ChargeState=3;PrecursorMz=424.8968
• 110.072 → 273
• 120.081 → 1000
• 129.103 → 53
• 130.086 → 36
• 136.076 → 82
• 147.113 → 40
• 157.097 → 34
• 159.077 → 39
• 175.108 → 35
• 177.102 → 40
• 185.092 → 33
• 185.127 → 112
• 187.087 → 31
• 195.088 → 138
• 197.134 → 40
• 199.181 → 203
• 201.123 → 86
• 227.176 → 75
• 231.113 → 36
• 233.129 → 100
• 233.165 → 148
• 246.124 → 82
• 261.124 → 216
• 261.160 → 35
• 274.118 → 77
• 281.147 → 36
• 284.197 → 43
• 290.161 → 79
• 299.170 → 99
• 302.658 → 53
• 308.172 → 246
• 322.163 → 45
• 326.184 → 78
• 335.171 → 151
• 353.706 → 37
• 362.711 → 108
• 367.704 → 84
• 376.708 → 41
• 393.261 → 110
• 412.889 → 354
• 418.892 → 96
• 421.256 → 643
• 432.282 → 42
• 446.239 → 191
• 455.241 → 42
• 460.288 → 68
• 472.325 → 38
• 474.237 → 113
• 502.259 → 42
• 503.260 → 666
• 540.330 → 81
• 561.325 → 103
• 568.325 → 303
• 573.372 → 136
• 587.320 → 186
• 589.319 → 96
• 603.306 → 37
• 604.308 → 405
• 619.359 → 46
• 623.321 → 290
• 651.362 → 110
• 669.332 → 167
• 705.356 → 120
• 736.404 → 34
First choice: HGLIFTTGFNR[+10.0083]
Probability correct: 0.99
Competing matches: -
Modifications: a heavy SILAC label on R11
Formula: C52[13C]6H87N13[15N]4O15
Calculated monoisotopic mass: 1271.6650 Da
Matched intensity: 62%
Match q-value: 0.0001
From protein: Coronin (coro, A0A0B4KEJ7)
Protein positions: 228-238
Protein's organism: Drosophila melanogaster
Observed mass: 1271.669 Da
Order not shown by the fragments: H1-G2
Interpreted peaks: 110.072 [Imm-H], 120.081 [Imm-F], 159.077 [TG internal], 185.127 [y1], 195.088 [b2], 199.181 [LI-CO internal], 227.176 [LI internal], 233.165 [IF-CO internal], 261.160 [IF internal], 284.197 [GLI internal], 290.161 [b3-H2O], 299.170 [y2], 302.658 [y5++], 308.172 [b3], 326.184 [b6-H2O++], 376.708 [b7-H2O++], 393.261 [a4], 418.892 [precursor-H2O+++], 421.256 [b4], 446.239 [y3], 503.260 [y4], 540.330 [a5], 568.325 [b5], 604.308 [y5], 651.362 [b6-H2O], 705.356 [y6]

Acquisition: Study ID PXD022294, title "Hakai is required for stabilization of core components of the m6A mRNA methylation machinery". The sample analysed here came from Drosophila melanogaster. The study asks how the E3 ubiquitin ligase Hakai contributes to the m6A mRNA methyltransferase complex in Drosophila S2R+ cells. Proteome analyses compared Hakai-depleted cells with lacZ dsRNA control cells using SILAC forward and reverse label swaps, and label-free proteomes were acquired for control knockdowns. Sample conditions: strain: S2R+; material: cells; silac mix: Hakai knockdown (heavy) vs lacZ control knockdown (light), forward. The peptides result from digestion with trypsin. MS2 spectra: HCD, acquired on Q Exactive Plus.